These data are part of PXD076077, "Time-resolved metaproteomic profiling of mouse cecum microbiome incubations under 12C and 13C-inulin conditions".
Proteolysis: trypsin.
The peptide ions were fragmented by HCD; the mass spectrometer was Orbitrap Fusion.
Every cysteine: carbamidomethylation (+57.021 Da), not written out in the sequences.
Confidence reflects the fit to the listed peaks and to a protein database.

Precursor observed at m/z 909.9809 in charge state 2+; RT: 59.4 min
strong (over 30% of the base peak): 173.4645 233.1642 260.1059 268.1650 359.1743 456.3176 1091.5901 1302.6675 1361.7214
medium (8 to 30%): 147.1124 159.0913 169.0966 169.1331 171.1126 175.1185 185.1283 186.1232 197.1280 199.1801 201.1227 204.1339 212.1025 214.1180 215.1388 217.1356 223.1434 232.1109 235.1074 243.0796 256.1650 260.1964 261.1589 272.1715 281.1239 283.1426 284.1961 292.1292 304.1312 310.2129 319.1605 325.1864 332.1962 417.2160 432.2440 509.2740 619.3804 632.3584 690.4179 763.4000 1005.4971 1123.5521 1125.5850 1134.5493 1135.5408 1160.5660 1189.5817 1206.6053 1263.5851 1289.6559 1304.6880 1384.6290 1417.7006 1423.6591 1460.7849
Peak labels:
y1 147.1124
y2 260.1964
y4 456.3176
y5 619.3804
y6 690.4179
y10 1091.5901
y14 1361.7214
y15 1460.7849
b2 260.1059
b3 359.1743
y9-NH3++ 509.2740
a2 232.1109
internal VGG 214.1180
internal VVG 256.1650
internal PVL 310.2129
Candidates, best first: {"VCVVGGGVGCAIAYPVLK": 0.99}
Modifications: only the fixed ones
Calculated mass: 1817.9532 Da
Share of listed intensity explained: 35%
Bonds covered: 9 of 17
Neutral mass: 1817.947 Da
Order not fixed by the main ion series: V1-C2, G5-V8, G9-I12, P15-V16